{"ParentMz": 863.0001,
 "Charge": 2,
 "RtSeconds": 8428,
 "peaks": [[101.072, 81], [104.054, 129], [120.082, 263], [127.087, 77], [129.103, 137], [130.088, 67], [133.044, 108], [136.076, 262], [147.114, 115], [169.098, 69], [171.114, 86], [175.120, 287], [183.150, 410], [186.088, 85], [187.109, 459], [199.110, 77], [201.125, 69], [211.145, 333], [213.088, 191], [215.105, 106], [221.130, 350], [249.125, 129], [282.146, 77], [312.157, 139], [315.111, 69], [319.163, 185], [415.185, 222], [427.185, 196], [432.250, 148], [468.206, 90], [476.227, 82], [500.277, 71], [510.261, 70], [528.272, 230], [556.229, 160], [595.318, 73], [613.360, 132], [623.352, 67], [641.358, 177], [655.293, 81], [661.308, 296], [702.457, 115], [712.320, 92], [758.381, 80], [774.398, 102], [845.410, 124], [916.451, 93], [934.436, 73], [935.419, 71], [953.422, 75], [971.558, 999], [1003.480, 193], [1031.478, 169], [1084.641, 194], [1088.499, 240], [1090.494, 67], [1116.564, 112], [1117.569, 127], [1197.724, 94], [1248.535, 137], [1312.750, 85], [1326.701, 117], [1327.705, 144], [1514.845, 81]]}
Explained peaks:
ion	m/z
y(1) +R	175.120
y(6)	702.457
y(9) +PGD	971.558
y(10) +L	1084.641
y(11) +L	1197.724
y(12) +D	1312.750
y(14) +TT	1514.845
b(2) +IP	211.145
b(5) +TTD	528.272
b(6) +L	641.358
b(5)-18	510.261
b(6)-18	623.352
a(2)	183.150
a(5)	500.277
a(6)	613.360
int. PTTD	415.185
Possible identities: {"IPTTDLLPGDLISITR": "probable, 90%"}
Mods: none | Elemental formula: C77H133N19O25 | Monoisotopic mass: 1723.9720 Da | Precursor error: +7.9 ppm | Bonds covered: 7 of 15 | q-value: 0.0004 | Taxon: Candida albicans | Observed mass: 1723.986 Da | Residues whose order the peaks leave open: I1-P2, P8-D10, L11-T15
Likely also present: DVPDVDEVGATSAPLLSASYYIGDK, charge 3, m/z 861.43; its peaks: y(1) 147.114, b(2) 215.105, b(3) 312.157, y(3) 319.163, b(4) 427.185, y(4) 432.250, y(6) 758.381, y(7) 845.410, y(8) 916.451, y(9) 1003.480, y(10) 1116.564, y(12) 1326.701

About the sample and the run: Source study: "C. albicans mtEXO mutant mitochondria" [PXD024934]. Organism of origin: Candida albicans. The sample: material: isolated mitochondria; extract: FASP trypsin digest. Digested with trypsin. MS instrument: LTQ Orbitrap Elite | fragmentation: HCD.